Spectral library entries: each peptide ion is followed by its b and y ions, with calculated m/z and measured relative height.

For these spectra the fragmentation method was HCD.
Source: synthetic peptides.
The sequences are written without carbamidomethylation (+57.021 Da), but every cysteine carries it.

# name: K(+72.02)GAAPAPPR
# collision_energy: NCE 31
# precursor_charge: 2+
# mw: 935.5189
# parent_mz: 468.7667
# m/e,Rel. Int.,assignment
537.314,10000,y5
329.182,8750,b3
736.410,3381,y8
608.352,2729,y6
258.145,2571,b2
400.219,2443,b4
679.389,2175,y7
665.362,1920,b7
369.224,1874,y3
175.119,679,y1
440.262,674,y4
272.172,558,y2
269.161,543,y5^2+
568.309,230,b6
497.272,169,b5
340.198,150,y7^2+
333.184,107,b7^2+
249.140,70,b5^2+
304.679,66,y6^2+
368.709,55,y8^2+
762.414,9,b8
220.634,5,y4^2+

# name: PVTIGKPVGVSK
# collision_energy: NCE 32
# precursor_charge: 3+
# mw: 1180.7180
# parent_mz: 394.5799
# m/e,Rel. Int.,assignment
147.113,10000,y1
293.682,9800,y6^2+
586.356,8340,y6
298.176,7417,b3
542.840,6748,y11^2+
518.313,5049,b11^2+
468.282,4304,b5
714.451,2800,y7
347.218,2388,b7^2+
596.377,2260,b6
234.145,1794,y2
197.128,1610,b2
442.782,1544,y9^2+
357.729,1166,y7^2+
693.429,394,b7
333.213,342,y3
396.753,260,b8^2+
425.263,201,b9^2+
884.556,149,y9
298.692,72,b6^2+

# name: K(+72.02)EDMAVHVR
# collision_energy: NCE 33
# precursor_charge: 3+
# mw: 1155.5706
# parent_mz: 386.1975
# m/e,Rel. Int.,assignment
411.246,10000,y3
175.119,8096,y1
581.352,5806,y5
510.315,5229,y4
274.187,4880,y2
206.127,3926,y3^2+
445.193,3911,b3
712.392,1699,y6
330.166,973,b2
291.180,804,y5^2+
827.419,798,y7
255.661,784,y4^2+
356.700,635,y6^2+
576.233,399,b4
414.213,257,y7^2+
647.271,225,b5

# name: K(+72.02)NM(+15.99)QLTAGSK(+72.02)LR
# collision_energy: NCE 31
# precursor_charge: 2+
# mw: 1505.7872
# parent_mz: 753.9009
# m/e,Rel. Int.,assignment
804.457,10000,y7
917.541,4846,y8
703.410,3704,y6
315.166,3474,b2
632.373,3223,y5
175.119,3167,y1
1045.600,2512,y9
462.202,1918,b3
590.260,1207,b4
575.351,1001,y4
596.821,845,y10^2+
488.319,747,y3
288.203,726,y2
1192.635,723,y10
1306.678,493,y11
510.245,345,b9^2+
703.344,340,b5
653.843,254,y11^2+
1219.599,172,b10
932.451,77,b8

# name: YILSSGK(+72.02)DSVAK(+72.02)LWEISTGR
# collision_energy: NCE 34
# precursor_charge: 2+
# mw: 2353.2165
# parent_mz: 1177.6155
# m/e,Rel. Int.,assignment
1232.663,10000,y10
175.119,8599,y1
848.426,7681,y7
420.220,7651,y4
277.155,7368,b2
961.510,5718,y8
533.304,5166,y5
1418.764,5112,y12
662.347,4897,y6
1533.791,4609,y13
1161.626,3542,y9
232.140,2986,y2
1790.928,2041,y15
1877.960,1929,y16

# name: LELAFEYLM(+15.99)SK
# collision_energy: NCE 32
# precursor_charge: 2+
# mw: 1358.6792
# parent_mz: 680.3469
# m/e,Rel. Int.,assignment
243.134,10000,b2
147.113,5005,y1
657.328,2654,y5
933.439,2354,y7
356.218,2322,b3
1117.560,1844,y9
427.255,1697,b4
494.264,1458,y4
786.370,1404,y6
1004.476,939,y8
574.324,846,b5
234.145,691,y2
381.180,392,y3
1246.602,152,y10
1213.581,143,b10
979.513,57,b8
467.223,46,y7^2+

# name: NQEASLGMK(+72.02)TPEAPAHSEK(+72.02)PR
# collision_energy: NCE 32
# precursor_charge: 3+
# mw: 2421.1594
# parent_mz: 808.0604
# m/e,Rel. Int.,assignment
243.109,10000,b2
1290.644,8379,y11
645.826,6426,y11^2+
993.511,6235,y8
890.438,5132,y15^2+
372.151,4180,b3
696.349,2896,y12^2+
497.259,2235,y8^2+
1391.691,2089,y12
796.407,1993,y13^2+
861.928,1957,y14^2+
532.778,1570,y9^2+
175.119,1332,y1
1064.548,1332,y9
1026.015,1307,y18^2+
272.172,1298,y2
946.980,1295,y16^2+
688.362,1290,y5
443.188,1260,b4
825.421,928,y6
1090.536,861,y19^2+
597.299,845,y10^2+
472.288,776,y3
831.367,758,b8
1591.807,509,y13
1031.483,367,b9
763.861,352,b14^2+
601.330,348,y4
1779.869,324,y15
990.496,292,y17^2+
530.221,286,b5
700.326,222,b7
1229.583,63,b11
1132.530,52,b10

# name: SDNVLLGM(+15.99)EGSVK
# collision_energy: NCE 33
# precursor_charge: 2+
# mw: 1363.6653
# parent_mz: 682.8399
# m/e,Rel. Int.,assignment
723.334,10000,y7
317.109,8989,b3
836.418,8789,y8
949.502,8535,y9
416.178,5186,b4
203.066,2634,b2
390.235,2288,y4
529.262,1854,b5
519.277,1530,y5
1048.571,1405,y10
147.113,1116,y1
666.313,859,y6
333.213,802,y3
1162.614,541,y11
246.181,525,y2
642.346,382,b6
846.403,213,b8
581.810,132,y11^2+

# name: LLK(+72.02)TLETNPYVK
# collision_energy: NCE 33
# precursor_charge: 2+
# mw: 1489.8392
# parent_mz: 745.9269
# m/e,Rel. Int.,assignment
1064.562,10000,y9
506.297,6973,y4
963.515,5508,y8
1264.678,5415,y10
147.113,3994,y1
850.430,3538,y7
427.292,3364,b3
721.388,2103,y6
227.175,2042,b2
620.340,1724,y5
246.181,1265,y2

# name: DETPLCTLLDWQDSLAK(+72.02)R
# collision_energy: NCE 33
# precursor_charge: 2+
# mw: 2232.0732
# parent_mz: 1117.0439
# m/e,Rel. Int.,assignment
1190.580,10000,y9
1075.553,8887,y8
1303.664,7144,y10
646.388,5029,y5
1416.748,4148,y11
175.119,3889,y1
1517.796,3423,y12
761.415,3347,y6
889.474,3054,y7
245.077,2773,b2
446.272,2444,y3
375.235,1381,y2
346.124,1170,b3
559.356,784,y4
556.261,752,b5
443.177,297,b4